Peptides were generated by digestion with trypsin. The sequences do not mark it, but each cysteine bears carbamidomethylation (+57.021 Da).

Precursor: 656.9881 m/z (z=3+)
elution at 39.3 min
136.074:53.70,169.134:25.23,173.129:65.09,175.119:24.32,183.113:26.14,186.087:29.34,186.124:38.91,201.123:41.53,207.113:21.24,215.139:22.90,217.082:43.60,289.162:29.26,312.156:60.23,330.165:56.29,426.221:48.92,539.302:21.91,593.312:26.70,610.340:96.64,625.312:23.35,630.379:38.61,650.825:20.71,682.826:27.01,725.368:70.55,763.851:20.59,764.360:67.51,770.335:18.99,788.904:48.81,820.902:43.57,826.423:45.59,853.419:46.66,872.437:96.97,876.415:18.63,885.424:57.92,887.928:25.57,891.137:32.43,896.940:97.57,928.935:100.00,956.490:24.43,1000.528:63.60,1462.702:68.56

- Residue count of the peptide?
  Residues: 16.

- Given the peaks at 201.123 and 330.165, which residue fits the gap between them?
  The residue mass of glutamate (E) is 129.043, which matches the gap of 129.042.

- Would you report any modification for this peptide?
  Yes. Mods: oxidation on M8.

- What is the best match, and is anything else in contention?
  {"ISELYDTM(ox)KFDALHNR": "very strong, 99%"}

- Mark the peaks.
  136.074,immonium Y
173.129,a2+
175.119,y1+
183.113,b2-H2O+
201.123,b2+
217.082,internal SE
289.162,y2+
312.156,b3-H2O+
330.165,b3+
426.221,y3+
539.302,y4+
593.312,y5-NH3+
610.340,y5+
725.368,y6+
763.851,y12++
872.437,y7+
1000.528,y8+
1462.702,y12-CH4SO+

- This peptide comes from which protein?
  Inositol hexakisphosphate and diphosphoinositol-pentakisphosphate kinase (SMACR_07378, A0A8S8ZM47), residues 1336 to 1351.

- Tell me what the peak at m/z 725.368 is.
  The peak at m/z 725.368 belongs to y6+, i.e. the last 6 residues (DALHNR), charge 1+.